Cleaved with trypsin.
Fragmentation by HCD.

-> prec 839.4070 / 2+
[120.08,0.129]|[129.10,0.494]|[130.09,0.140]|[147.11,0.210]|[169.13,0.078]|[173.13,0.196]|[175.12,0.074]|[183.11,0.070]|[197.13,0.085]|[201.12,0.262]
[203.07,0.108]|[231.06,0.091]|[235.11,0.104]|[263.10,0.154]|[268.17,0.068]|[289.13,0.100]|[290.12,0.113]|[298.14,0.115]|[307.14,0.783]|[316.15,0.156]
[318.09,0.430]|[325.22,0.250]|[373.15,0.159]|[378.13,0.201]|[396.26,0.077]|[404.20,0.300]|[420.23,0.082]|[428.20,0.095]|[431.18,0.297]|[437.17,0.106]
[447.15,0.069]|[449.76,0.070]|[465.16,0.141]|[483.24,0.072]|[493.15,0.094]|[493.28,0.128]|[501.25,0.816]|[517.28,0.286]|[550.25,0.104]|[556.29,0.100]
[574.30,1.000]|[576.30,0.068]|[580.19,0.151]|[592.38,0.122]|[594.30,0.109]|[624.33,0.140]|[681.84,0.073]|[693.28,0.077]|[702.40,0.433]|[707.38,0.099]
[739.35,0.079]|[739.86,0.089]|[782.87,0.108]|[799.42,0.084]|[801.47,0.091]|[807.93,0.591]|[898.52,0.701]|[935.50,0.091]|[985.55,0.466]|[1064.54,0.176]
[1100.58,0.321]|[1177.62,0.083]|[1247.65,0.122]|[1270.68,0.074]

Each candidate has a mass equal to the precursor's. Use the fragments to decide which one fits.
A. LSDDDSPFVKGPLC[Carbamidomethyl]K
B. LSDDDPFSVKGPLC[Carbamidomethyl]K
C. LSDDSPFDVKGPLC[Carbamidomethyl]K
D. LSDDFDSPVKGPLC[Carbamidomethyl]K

The answer is D, LSDDFDSPVKGPLC[Carbamidomethyl]K.

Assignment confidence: 90%
Matched peaks: 147.11: y1 | 307.14: y2 | 420.23: y3 | 517.28: y4 | 574.30: y5 | 702.40: y6 | 801.47: y7 | 898.52: y8 | 449.76: y8^2+ | 985.55: y9 | 493.28: y9^2+ | 1100.58: y10 | 1247.65: y11 | 624.33: y11^2+ | 681.84: y12^2+ | 739.35: y13^2+ | 782.87: y14^2+ | 201.12: b2 | 316.15: b3 | 431.18: b4 | 693.28: b6 | 129.10: y1-18 | 130.09: y1-17 | 289.13: y2-18 | 290.12: y2-17 | 183.11: b2-18 | 298.14: b3-18 | 173.13: a2 | 169.13: internal PV-28 | 197.13: internal PV | 203.07: internal SD | 231.06: internal DD | 235.11: internal DF-28 | 263.10: internal DF | 268.17: internal GPL | 318.09: internal SDD | 325.22: internal PVK | 378.13: internal DDF | 396.26: internal KGPL | 428.20: internal GPLC[Carbamidomethyl] | 465.16: internal SDDF | 493.15: internal DDFD | 592.38: internal PVKGPL | 120.08: imm F | 739.86: y13^2+ M+1